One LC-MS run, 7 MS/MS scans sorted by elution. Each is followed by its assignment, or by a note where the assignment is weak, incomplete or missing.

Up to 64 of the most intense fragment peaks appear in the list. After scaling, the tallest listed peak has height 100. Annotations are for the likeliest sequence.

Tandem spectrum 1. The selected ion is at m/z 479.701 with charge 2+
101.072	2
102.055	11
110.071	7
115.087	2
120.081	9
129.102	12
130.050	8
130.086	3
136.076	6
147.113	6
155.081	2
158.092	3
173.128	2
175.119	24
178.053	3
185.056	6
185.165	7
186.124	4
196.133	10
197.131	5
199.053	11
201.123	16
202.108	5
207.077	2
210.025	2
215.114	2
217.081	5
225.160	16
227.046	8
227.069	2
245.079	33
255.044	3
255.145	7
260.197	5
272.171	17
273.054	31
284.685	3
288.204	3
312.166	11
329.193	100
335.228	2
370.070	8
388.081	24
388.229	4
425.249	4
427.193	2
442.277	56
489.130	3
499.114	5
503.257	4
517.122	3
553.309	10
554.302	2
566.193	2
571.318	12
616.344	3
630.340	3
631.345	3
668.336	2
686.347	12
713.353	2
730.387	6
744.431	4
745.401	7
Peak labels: 175.119 is y1; 272.171 is y2; 329.193 is y3; 442.277 is y4; 571.318 is y5; 686.347 is y6; 273.054 is b2; 388.081 is b3; 517.122 is b4; 158.092 is y1-NH3; 255.145 is y2-NH3; 312.166 is y3-NH3; 425.249 is y4-NH3; 553.309 is y5-H2O; 668.336 is y6-H2O; 255.044 is b2-H2O; 370.070 is b3-H2O; 499.114 is b4-H2O; 489.130 is a4; 155.081 is GP internal; 217.081 is ED-CO internal; 245.079 is ED internal; 102.055 is Imm-E
Interpretation: C(pyrocam)EDELGPR
Posterior probability: 75%
Alternative assignments: n/a
Precursor neutral mass: 957.387 Da

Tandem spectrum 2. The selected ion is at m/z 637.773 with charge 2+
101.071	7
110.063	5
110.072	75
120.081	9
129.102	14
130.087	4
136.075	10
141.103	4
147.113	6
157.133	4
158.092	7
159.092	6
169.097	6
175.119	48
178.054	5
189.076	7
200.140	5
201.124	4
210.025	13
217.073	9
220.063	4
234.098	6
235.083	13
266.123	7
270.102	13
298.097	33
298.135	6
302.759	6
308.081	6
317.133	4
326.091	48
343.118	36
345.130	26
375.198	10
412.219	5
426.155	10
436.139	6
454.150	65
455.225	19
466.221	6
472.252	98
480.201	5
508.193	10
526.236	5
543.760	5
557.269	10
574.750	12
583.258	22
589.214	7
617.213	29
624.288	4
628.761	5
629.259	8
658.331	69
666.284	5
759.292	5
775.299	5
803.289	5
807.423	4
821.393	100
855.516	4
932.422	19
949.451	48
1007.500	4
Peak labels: 175.119 is y1; 375.198 is y3; 472.252 is y4; 658.331 is y5; 821.393 is y6; 949.451 is y7; 543.760 is y8 2+; 326.091 is b2; 454.150 is b3; 617.213 is b4; 803.289 is b5; 158.092 is y1-NH3; 455.225 is y4-NH3; 932.422 is y7-NH3; 466.221 is y7-H2O 2+; 308.081 is b2-H2O; 436.139 is b3-H2O; 298.097 is a2; 426.155 is a3; 589.214 is a4; 775.299 is a5; 628.761 is parent-H2O 2+; 629.259 is parent-NH3 2+; 141.103 is PA-CO internal; 169.097 is PA internal; 266.123 is HQ internal; 101.071 is Imm-Q; 110.072 is Imm-H; 136.075 is Imm-Y; 159.092 is Imm-W
Interpretation: (fo)-C(cam)HQYWPAER
Posterior probability: 90%
Alternative assignments: n/a
Mods: formylation on the N-terminus and carbamidomethylation on C1 | Monoisotopic mass: 1273.5298 Da | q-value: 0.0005 | Precursor neutral mass: 1273.531 Da | Residues the ladder does not order: A7-E8

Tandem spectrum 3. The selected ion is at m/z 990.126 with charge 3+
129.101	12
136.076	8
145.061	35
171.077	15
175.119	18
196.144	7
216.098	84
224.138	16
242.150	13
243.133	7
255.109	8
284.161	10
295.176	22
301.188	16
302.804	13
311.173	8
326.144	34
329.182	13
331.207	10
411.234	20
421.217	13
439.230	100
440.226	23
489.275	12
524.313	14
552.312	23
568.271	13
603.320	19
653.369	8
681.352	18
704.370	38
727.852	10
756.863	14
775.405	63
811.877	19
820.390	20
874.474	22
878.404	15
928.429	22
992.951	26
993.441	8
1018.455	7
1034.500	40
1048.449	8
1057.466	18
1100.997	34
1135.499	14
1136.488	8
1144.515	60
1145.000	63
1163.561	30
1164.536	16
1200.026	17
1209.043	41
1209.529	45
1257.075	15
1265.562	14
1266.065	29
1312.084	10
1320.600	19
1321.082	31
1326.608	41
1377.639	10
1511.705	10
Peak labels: none
Interpretation: no reliable match
Precursor neutral mass: 2967.356 Da

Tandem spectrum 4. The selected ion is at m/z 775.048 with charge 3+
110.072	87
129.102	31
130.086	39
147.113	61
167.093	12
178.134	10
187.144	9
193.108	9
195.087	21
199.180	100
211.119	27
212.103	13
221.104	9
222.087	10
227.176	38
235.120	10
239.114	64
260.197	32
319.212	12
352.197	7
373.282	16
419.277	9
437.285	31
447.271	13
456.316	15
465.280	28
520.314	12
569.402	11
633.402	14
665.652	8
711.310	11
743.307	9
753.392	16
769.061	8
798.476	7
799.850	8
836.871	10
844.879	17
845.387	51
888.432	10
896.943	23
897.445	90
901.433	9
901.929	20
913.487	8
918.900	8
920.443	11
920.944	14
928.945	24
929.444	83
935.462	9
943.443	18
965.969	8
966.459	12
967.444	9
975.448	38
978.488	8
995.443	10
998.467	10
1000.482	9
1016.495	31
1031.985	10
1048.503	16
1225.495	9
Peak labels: 147.113 is y1; 260.197 is y2; 373.282 is y3; 187.144 is y3 2+; 520.314 is y4; 633.402 is y5; 998.467 is y17 2+; 227.176 is b2; 465.280 is b4; 129.102 is y1-H2O; 130.086 is y1-NH3; 456.316 is y4-CH4SO; 569.402 is y5-CH4SO; 920.944 is y16-H2O 2+; 966.459 is y17-CH4SO 2+; 447.271 is b4-H2O; 836.871 is b15-H2O 2+; 199.180 is a2; 437.285 is a4; 352.197 is ITH internal; 110.072 is Imm-H
Interpretation: IITHPNFNGNTLDNDIM(ox)LIK plus an aluminium ion in place of three protons (+23.958 Da), site not determined
Posterior probability: 40%
Alternative assignments: n/a
Precursor neutral mass: 2322.122 Da

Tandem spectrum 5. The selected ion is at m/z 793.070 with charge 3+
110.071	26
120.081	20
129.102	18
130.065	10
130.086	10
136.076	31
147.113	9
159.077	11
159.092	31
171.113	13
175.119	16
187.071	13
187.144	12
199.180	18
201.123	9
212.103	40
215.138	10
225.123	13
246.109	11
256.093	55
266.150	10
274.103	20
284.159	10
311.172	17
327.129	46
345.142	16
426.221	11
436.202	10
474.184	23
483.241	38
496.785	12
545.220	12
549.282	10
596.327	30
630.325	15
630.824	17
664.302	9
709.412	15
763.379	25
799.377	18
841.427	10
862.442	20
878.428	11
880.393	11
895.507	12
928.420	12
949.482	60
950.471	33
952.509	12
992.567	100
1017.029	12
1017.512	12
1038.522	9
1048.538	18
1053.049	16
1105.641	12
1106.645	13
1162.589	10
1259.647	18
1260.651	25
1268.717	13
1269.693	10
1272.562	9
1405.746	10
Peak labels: 175.119 is y1; 426.221 is y4; 483.241 is y5; 596.327 is y6; 709.412 is y7; 895.507 is y9; 992.567 is y10; 496.785 is y10 2+; 1105.641 is y11; 1268.717 is y12; 952.509 is y18 2+; 1017.029 is y19 2+; 187.071 is b2; 274.103 is b3; 345.142 is b4; 474.184 is b5; 545.220 is b6; 1272.562 is b12; 256.093 is b3-H2O; 327.129 is b4-H2O; 159.077 is a2; 246.109 is a3; 171.113 is IG internal; 266.150 is PSV-H2O internal; 284.159 is PSV internal; 110.071 is Imm-H; 136.076 is Imm-Y; 1106.645 is y11 isotope
Interpretation: (fo)-SASAEAANEIHYIPSVLIGGHGR
Posterior probability: 90%
Alternative assignments: n/a
Mods: formylation on the N-terminus | Monoisotopic mass: 2376.1822 Da | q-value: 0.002 | Precursor neutral mass: 2376.188 Da | Residues the ladder does not order: S1-A2, A7-H11, S15-V16, G20-G22

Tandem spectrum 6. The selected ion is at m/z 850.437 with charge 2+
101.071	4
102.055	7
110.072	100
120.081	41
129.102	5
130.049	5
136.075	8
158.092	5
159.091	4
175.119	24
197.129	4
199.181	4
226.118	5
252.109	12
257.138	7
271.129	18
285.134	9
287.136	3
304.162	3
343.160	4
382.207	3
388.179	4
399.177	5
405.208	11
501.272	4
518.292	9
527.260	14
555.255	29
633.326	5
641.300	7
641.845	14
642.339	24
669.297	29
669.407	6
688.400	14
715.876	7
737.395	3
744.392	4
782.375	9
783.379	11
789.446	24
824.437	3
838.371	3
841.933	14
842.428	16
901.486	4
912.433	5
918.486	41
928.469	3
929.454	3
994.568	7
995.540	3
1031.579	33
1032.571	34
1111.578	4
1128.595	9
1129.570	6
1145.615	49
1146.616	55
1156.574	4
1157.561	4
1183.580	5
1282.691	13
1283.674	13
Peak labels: 175.119 is y1; 304.162 is y2; 405.208 is y3; 518.292 is y4; 688.400 is y6; 789.446 is y7; 918.486 is y8; 1031.579 is y9; 1145.615 is y10; 1282.691 is y11; 641.845 is y11 2+; 271.129 is b2; 555.255 is b4; 669.297 is b5; 782.375 is b6; 158.092 is y1-NH3; 287.136 is y2-NH3; 388.179 is y3-NH3; 501.272 is y4-NH3; 1128.595 is y10-NH3; 633.326 is y11-NH3 2+; 527.260 is a4; 641.300 is a5; 841.933 is parent-NH3 2+; 252.109 is HN internal; 257.138 is FH-CO internal; 285.134 is FH internal; 399.177 is FHN internal; 102.055 is Imm-E; 110.072 is Imm-H; 120.081 is Imm-F; 842.428 is parent-NH3 2+ isotope; 1146.616 is y10 isotope
Interpretation: (fo)-LEFHNIETGIITER
Posterior probability: 90%
Alternative assignments: n/a
Mods: formylation on the N-terminus | Monoisotopic mass: 1698.8577 Da | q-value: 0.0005 | Precursor neutral mass: 1698.859 Da | Residues the ladder does not order: L1-E2, G9-I10

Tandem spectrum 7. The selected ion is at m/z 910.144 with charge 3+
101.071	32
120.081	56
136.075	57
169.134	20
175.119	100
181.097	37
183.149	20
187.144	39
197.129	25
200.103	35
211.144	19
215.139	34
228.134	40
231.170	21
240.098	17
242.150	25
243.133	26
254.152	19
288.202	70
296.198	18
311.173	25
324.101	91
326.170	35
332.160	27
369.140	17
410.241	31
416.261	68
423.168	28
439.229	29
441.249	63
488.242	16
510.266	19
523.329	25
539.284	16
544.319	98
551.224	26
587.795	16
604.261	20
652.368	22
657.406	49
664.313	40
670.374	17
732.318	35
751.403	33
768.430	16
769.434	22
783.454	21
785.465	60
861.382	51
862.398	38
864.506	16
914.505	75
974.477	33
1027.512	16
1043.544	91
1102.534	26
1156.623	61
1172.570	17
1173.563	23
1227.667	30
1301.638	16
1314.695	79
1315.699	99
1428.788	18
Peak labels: 175.119 is y1; 288.202 is y2; 416.261 is y3; 544.319 is y4; 657.406 is y5; 785.465 is y6; 914.505 is y7; 1043.544 is y8; 1156.623 is y9; 1227.667 is y10; 1314.695 is y11; 324.101 is b2; 423.168 is b3; 551.224 is b4; 664.313 is b5; 861.382 is b7; 974.477 is b8; 1102.534 is b9; 1173.563 is b10; 1301.638 is b11; 768.430 is y6-NH3; 200.103 is QA internal; 215.139 is LE-CO internal; 228.134 is VQ internal; 242.150 is QL internal; 243.133 is LE internal; 311.173 is QLS(-h2o) internal; 410.241 is VQLS(-h2o) internal; 439.229 is QLS(-h2o)Q internal; 101.071 is Imm-Q; 136.075 is Imm-Y; 1315.699 is y11 isotope
Interpretation: YC(cam)VQLS(-h2o)QIQAQISALEEQLQQIR
Posterior probability: 85%
Alternative assignments: n/a
Mods: carbamidomethylation on C2 and dehydration on S6 | Monoisotopic mass: 2727.4014 Da | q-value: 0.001 | Precursor neutral mass: 2727.410 Da | Residues the ladder does not order: Y1-C2, S6-Q7

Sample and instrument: The study's record names Mus musculus and Rattus norvegicus. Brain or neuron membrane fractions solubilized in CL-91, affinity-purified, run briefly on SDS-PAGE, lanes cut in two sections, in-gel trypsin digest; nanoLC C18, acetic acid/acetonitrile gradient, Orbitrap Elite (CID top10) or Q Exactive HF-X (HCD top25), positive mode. Digested with trypsin.